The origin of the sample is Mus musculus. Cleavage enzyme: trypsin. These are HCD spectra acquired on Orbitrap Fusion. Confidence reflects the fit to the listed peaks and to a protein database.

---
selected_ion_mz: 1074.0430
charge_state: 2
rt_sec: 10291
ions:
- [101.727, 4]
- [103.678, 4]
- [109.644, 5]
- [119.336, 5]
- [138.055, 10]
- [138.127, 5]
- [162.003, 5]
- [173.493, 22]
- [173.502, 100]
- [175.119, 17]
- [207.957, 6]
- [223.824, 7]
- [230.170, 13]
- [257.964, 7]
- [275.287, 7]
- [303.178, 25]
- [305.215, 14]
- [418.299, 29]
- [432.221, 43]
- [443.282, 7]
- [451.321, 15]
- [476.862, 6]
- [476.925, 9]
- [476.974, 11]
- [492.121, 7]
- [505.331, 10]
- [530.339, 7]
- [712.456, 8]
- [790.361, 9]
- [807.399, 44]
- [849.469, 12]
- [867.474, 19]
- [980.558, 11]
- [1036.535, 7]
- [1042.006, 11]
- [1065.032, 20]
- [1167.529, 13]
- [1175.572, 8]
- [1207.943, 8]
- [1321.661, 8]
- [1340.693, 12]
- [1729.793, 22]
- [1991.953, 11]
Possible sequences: {"[+304.2071]-LSTSSSISSADLFDEQR": "confident"}
PTMs: a TMTpro tag on the N-terminus
Monoisotopic mass: 2146.0714 Da
Intensity explained: 47%
Organism: Mus musculus
Fragment assignments:
175.119 → y1 +R
303.178 → y2 +Q
432.221 → y3 +E
807.399 → y6 +LFD
1167.529 → y10
1729.793 → y16
418.299 → b1 +[+304.2071]-L
505.331 → b2 +S
867.474 → b6
980.558 → b7 +I
1340.693 → b11
849.469 → b6-H2O
1065.032 → p-H2O²⁺
305.215 → intact tag